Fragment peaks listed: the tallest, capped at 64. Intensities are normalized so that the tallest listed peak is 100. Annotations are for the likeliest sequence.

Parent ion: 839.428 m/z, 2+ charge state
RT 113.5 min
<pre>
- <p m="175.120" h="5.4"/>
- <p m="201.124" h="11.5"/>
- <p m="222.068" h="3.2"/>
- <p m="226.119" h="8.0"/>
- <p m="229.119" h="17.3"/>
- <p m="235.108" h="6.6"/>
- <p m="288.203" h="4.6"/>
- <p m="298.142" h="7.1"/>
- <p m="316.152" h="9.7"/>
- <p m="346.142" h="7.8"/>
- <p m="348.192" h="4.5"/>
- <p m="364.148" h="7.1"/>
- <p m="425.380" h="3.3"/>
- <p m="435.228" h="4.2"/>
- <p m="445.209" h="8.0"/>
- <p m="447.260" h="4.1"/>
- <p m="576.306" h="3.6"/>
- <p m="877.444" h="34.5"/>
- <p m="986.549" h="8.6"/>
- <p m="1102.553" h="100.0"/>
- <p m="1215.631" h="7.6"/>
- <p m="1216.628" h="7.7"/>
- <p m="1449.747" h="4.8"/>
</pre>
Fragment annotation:
175.120  y1 +R
288.203  y2 +I
877.444  y7
1102.553  y9 +PQ
1215.631  y10 +L
1449.747  y12 +SF
229.119  b2 +VE
316.152  b3 +S
576.306  b5 +FL
298.142  b3-H2O
445.209  b4-H2O
201.124  a2
226.119  PQ internal
235.108  SF internal
348.192  SFL internal
1216.628  y10 isotope
What it could be:
  VESFLPQPFTDEIR (confidence 99%)
Modifications: none
Molecular formula: C77H116N18O24
Theoretical neutral mass: 1676.8410 Da
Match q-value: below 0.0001
From protein: N-acylethanolamine-hydrolyzing acid amidase (Naaa, Q9D7V9)
Observed mass: 1676.841 Da
Order taken from the database: V1-E2, P6-Q7, P8-E12

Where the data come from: Sample origin: Mus musculus. Peptides were generated by digestion with trypsin. Instrument: Orbitrap Exploris 480; fragmentation: HCD.